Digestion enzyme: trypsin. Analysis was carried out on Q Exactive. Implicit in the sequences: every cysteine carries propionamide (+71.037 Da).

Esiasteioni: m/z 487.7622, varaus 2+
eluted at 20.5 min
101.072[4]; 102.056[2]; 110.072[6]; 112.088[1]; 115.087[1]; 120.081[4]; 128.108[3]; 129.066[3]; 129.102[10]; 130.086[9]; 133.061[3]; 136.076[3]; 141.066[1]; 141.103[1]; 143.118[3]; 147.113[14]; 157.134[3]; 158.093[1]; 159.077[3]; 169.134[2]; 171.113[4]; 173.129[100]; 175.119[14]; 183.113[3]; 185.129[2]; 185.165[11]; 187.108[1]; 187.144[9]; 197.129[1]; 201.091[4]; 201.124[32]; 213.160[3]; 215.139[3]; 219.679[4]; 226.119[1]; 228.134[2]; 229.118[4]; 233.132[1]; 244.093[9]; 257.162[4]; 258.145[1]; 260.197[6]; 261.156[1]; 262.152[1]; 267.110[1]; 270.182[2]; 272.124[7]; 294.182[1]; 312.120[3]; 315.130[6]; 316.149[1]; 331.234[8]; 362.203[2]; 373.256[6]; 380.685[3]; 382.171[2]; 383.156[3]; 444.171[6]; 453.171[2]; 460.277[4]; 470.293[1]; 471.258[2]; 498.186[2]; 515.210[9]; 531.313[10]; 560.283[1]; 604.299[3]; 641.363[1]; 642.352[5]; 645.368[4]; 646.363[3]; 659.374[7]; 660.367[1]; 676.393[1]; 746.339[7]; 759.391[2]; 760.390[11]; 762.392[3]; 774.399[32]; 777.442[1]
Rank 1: SLDQAEAIK
Confidence: 0.99
Alternatives: none close
Formula: C41H71N11O16; Monoisotopic mass: 973.5080 Da; Bond coverage: 7 of 8; Neutral mass: 973.510 Da; Stretches of unproven order: S1-L2
What each peak is:
a2	173.129
b2	201.124
y7	774.399
y1	147.113
y1-18	129.102
y5	531.313
internal-DQ	244.093
y1-17	130.086
y3	331.234
y6	659.374
internal-AEA	272.124
y2	260.197
internal-DQA	315.130
internal-DQAE	444.171
y6-17	642.352
y4	460.277
internal-LD	229.118
imm Q	101.072
b2-18	183.113
internal-AI-28	157.134
internal-AI	185.129
imm E	102.056
y6-18	641.363
b3	316.149